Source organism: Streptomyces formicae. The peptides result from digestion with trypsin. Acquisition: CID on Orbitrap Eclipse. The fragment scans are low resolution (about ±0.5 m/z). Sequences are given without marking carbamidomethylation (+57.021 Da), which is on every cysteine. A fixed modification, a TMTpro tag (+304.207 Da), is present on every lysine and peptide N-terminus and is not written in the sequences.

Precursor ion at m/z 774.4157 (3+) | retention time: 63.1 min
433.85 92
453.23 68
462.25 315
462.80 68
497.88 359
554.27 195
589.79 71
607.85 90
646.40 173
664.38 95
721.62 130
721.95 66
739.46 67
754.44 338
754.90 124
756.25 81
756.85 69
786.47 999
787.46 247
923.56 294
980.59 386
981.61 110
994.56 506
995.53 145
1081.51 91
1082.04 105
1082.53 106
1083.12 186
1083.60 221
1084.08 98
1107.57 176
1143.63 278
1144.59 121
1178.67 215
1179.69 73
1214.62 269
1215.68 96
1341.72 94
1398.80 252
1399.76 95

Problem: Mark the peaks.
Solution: y8 at 786.47, y10 at 980.59, y11 at 1143.63, y12 at 1214.62, y12^2 at 607.85, y13^2 at 664.38, y16^2 at 756.85, b3 at 646.40, b5^2 at 433.85, b7 at 994.56, b7^2 at 497.88, b8 at 1107.57, b9 at 1178.67, b9^2 at 589.79, b10 at 1341.72, y9^2 or b6^2 at 462.25, y9 or b6 at 923.56, y14 or b11 at 1398.80, y8 13C at 787.46, y10 13C at 981.61, b7 13C at 995.53, y11 13C at 1144.59, b9 13C at 1179.69, y12 13C at 1215.68

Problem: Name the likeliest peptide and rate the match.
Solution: VNQYGGAIAYGHPLASSGVR (confident, 99%)

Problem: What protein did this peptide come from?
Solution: 3-ketoacyl-CoA thiolase (KY5_6198c, A0A291QI74), residues 343 to 362.

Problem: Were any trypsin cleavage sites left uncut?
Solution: No missed sites.

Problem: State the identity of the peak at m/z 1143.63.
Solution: You are looking at y11 at m/z 1143.63, which corresponds to the last 11 residues (YGHPLASSGVR), charge 1+.

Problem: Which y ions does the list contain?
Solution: y8, y10, y11, y12, y13 and y16.